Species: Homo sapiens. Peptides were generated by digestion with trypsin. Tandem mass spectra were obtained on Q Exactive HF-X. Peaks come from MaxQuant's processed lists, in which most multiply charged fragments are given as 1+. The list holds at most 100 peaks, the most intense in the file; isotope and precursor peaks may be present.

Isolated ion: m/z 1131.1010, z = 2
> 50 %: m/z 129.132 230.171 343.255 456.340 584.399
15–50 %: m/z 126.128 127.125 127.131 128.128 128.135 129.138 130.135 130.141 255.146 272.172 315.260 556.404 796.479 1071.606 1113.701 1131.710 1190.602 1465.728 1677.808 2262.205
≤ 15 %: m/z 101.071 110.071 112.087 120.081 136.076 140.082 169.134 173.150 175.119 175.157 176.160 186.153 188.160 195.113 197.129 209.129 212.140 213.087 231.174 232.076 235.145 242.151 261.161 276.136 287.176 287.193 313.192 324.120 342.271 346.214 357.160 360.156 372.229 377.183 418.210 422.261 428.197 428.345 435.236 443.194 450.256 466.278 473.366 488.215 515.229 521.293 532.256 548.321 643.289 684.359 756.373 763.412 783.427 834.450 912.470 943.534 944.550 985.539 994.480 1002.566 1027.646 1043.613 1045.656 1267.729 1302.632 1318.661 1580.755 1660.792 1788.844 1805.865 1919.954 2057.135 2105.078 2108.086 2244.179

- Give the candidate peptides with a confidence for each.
  #1 [TMT6plex]-LLQPDFQPVC[Carbamidomethyl]ASQLYPR, near certain, 99%

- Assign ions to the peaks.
  m/z 175.119: y1
m/z 272.172: y2
m/z 435.236: y3
m/z 548.321: y4
m/z 763.412: y6
m/z 834.450: y7
m/z 994.480: y8
m/z 1190.602: y10
m/z 1318.661: y11
m/z 1465.728: y12
m/z 1580.755: y13
m/z 1677.808: y14
m/z 1805.865: y15
m/z 343.255: b1
m/z 456.340: b2
m/z 584.399: b3
m/z 796.479: b5
m/z 1071.606: b7
m/z 1267.729: b9
m/z 255.146: y2-NH3
m/z 418.210: y3-NH3
m/z 1660.792: y14-NH3
m/z 1788.844: y15-NH3
m/z 315.260: a1
m/z 428.345: a2
m/z 556.404: a3
m/z 1043.613: a7
m/z 169.134: int. PV-CO
m/z 197.129: int. PV
m/z 213.087: int. PD
m/z 232.076: int. C[Carbamidomethyl]A
m/z 242.151: int. LQ
m/z 276.136: int. FQ
m/z 357.160: int. PVC[Carbamidomethyl]
m/z 360.156: int. PDF
m/z 428.197: int. PVC[Carbamidomethyl]A
m/z 488.215: int. QPDF
m/z 515.229: int. PVC[Carbamidomethyl]AS
m/z 643.289: int. PVC[Carbamidomethyl]ASQ
m/z 101.071: immonium Q
m/z 112.087: immonium R-NH3
m/z 120.081: immonium F
m/z 136.076: immonium Y
m/z 230.171: whole tag
m/z 126.128: reporter ion
m/z 127.125: reporter ion
m/z 127.131: reporter ion
m/z 128.128: reporter ion
m/z 128.135: reporter ion
m/z 129.132: reporter ion
m/z 129.138: reporter ion
m/z 130.135: reporter ion
m/z 130.141: reporter ion
m/z 231.174: whole tag M+1

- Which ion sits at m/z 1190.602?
  m/z 1190.602, ion y10, the last 10 residues (PVCASQLYPR), charge 1+.

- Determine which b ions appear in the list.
  b1, b2, b3, b5, b7 and b9.

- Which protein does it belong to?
  Dynactin subunit 4 (DCTN4, Q9UJW0), residues 249 to 265.

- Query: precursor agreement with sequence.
  Calculated m/z 1131.1011 implies an error of -0.1 ppm.